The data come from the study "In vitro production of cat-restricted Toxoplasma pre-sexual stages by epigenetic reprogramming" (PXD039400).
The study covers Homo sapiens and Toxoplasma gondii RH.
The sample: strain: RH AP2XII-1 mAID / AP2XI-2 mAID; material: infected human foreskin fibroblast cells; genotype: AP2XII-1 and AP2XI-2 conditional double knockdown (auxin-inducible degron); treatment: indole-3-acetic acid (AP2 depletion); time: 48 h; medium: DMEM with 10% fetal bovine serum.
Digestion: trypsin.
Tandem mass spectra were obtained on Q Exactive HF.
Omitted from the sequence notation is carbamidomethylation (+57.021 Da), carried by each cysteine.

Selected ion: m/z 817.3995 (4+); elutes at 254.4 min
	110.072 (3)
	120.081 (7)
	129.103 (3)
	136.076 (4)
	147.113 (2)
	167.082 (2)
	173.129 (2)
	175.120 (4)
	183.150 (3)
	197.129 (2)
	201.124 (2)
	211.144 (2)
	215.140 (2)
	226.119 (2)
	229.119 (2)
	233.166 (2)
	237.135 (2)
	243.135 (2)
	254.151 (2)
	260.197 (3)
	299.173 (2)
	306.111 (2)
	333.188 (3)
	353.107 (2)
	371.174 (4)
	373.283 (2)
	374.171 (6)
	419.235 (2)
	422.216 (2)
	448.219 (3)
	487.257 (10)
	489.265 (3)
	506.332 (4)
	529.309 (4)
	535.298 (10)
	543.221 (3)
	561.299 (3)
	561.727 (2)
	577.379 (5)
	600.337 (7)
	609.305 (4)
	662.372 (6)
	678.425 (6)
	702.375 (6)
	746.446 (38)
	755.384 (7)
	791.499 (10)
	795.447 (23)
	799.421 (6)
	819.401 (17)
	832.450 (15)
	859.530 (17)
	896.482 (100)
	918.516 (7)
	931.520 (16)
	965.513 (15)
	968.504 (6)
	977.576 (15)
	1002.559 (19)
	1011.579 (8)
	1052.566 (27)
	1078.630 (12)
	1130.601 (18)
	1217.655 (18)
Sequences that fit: {"VHGQLPLYGMTIEESEDEWGVPHCLTLR": "very likely"}
Mods: only the fixed ones
Elemental formula: C144H220N38O45S2
Precursor error: +4.7 ppm
Bond coverage: 9 of 27
Source protein: FERM, ARHGEF and pleckstrin domain-containing protein 1 (FARP1, Q9Y4F1)
Organism: Homo sapiens
Precursor neutral mass: 3265.569 Da
Residues the ladder does not order: V1-H2, G3-Q4, P6-G9, M10-W19, G20-V21, C24-L27
Fragment annotation: 110.072: H immonium | 136.076: Y immonium | 175.120: y1 | 237.135: b2 | 254.151: internal GVP | 299.173: internal GQL | 422.216: b4 | 489.265: y8-H2O^2 | 535.298: b5 | 662.372: y5 | 799.421: y6 | 819.401: b15-H2O^2 | 896.482: y7 | 965.513: b9 | 1052.566: y9